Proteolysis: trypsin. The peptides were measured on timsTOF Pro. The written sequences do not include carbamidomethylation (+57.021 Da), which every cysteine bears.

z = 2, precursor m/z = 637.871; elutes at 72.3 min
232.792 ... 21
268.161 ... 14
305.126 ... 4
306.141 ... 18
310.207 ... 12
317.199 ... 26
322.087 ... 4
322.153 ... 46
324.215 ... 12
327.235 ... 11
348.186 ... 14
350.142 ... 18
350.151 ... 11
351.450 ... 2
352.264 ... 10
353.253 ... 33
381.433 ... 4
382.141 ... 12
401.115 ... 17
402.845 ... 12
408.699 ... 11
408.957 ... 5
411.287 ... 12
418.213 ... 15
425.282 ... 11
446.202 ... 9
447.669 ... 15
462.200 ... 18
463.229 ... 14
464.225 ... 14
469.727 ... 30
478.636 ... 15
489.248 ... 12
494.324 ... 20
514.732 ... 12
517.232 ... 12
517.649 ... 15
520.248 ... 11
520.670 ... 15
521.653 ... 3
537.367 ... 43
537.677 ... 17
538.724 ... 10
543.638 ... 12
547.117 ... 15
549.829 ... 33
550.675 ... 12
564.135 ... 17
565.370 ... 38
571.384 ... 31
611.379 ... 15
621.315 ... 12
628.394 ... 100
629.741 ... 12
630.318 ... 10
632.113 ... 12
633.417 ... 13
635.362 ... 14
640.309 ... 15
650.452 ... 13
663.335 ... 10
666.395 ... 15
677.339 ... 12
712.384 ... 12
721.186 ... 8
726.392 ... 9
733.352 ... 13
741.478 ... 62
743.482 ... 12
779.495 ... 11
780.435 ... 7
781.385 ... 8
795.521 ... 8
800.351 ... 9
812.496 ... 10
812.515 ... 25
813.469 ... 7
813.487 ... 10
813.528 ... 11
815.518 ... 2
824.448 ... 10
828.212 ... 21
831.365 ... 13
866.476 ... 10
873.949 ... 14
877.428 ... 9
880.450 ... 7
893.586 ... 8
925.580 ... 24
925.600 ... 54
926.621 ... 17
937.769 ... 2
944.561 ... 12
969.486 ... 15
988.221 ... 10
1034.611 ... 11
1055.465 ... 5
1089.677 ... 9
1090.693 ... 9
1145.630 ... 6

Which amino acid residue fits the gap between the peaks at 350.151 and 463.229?
The residue mass of leucine or isoleucine (L/I) is 113.084, which matches the gap of 113.078.

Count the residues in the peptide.
11 residues long.

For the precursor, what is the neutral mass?
Evaluating 2 × (m/z − 1.00728) gives 1273.727 Da.

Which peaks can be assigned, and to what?
mz,ion
268.161,internal IGP
322.153,a2+
348.186,internal YLA
350.151,b2+
463.229,b3+
628.394,y6+
741.478,y7+
812.515,y8+
925.600,y9+

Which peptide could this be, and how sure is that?
WYLAIGPLLTK
Estimated probability: 99%
Alternatives: none in contention

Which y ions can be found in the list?
y6, y7, y8 and y9.

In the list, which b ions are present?
b2 and b3.